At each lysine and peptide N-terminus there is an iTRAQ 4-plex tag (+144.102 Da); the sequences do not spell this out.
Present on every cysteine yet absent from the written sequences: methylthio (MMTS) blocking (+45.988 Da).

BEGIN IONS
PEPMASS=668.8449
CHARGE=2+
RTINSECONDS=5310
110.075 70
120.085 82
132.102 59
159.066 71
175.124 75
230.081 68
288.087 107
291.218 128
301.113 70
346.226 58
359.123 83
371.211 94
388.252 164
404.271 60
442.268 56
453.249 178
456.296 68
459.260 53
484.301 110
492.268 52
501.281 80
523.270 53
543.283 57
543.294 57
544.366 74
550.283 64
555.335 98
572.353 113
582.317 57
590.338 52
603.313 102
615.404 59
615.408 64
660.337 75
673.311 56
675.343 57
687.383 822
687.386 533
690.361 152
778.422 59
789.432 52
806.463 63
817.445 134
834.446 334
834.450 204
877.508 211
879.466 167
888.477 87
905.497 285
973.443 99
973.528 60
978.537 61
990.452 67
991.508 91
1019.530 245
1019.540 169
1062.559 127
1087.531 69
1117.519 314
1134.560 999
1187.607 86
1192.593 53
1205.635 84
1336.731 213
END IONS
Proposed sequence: SRLADFANDAL
Reliability: 99%
Other possibilities: none close
Modified residues: only the fixed ones
Elemental formula: C55[13C]3H93N16[15N]O19
Calculated monoisotopic mass: 1335.6905 Da
Precursor mass error: -11.4 ppm
Share of listed intensity explained: 45%
Bond coverage: 7 of 10
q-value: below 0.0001
Stretches of unproven order: S1-A4
What each peak is:
132.102	y1
572.353	b4
687.386	b5
834.450	b6
905.497	b7
453.249	b7²⁺
1019.540	b8
1134.560	b9
603.313	b10²⁺
1087.531	y10-H2O
371.211	b2-NH3
484.301	b3-NH3
555.335	b4-NH3
817.445	b6-NH3
888.477	b7-NH3
1117.519	b9-NH3
1187.607	b10-H2O
544.366	a4
806.463	a6
660.337	p-NH3²⁺
301.113	internal AND

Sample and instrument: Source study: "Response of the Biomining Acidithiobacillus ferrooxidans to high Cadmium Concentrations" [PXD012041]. The sample derives from Acidithiobacillus ferrooxidans ATCC 53993. Recorded for this sample: strain: ATCC 53993; material: cells; itraq mix: control (114), adapted to 100 mM CdSO4 (115), 60 min shock in 75 mM CdSO4 (116). Digestion: trypsin. Recorded on TripleTOF 5600.